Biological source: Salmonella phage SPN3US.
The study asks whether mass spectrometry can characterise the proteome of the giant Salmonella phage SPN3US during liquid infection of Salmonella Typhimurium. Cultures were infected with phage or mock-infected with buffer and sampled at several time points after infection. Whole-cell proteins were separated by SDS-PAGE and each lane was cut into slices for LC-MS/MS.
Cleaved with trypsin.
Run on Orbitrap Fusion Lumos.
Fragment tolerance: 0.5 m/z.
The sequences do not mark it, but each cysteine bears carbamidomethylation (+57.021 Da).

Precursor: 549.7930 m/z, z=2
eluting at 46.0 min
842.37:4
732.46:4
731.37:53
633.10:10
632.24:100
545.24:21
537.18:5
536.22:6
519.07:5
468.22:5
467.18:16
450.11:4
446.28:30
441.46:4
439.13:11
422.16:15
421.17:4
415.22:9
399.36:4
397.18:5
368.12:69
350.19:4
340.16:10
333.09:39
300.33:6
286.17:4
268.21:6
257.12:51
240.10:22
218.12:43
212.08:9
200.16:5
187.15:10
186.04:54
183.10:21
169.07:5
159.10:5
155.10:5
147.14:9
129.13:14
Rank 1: [-17.0265]-QAGQVSVIDAK
Probability correct: 99%
Modifications: cyclisation to pyroglutamate on the N-terminus | Elemental formula: C47H79N13O17 | Theoretical neutral mass: 1097.5717 Da | Mass error: -0.2 ppm | Matched intensity: 72% | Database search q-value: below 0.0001 | Neutral mass: 1097.571 Da | Residues whose order the peaks leave open: Q1-A2
What each peak is:
842.37:4 y8-NH3
732.46:4 y7 M+1
731.37:53 y7
633.10:10 y6 M+1
632.24:100 y6
545.24:21 y5
537.18:5 ?
536.22:6 b6-H2O
519.07:5 ?
468.22:5 b5 M+1
467.18:16 b5
450.11:4 b5-NH3
446.28:30 y4
441.46:4 ?
439.13:11 ?
422.16:15 ?
421.17:4 y8-H2O++
415.22:9 ?
399.36:4 ?
397.18:5 ?
368.12:69 b4
350.19:4 b4-H2O
340.16:10 a4
333.09:39 y3
300.33:6 ?
286.17:4 ?
268.21:6 ?
257.12:51 ?
240.10:22 b3
218.12:43 y2
212.08:9 a3
200.16:5 y2-H2O
187.15:10 ?
186.04:54 ?
183.10:21 b2
169.07:5 ?
159.10:5 ?
155.10:5 a2
147.14:9 y1
129.13:14 y1-H2O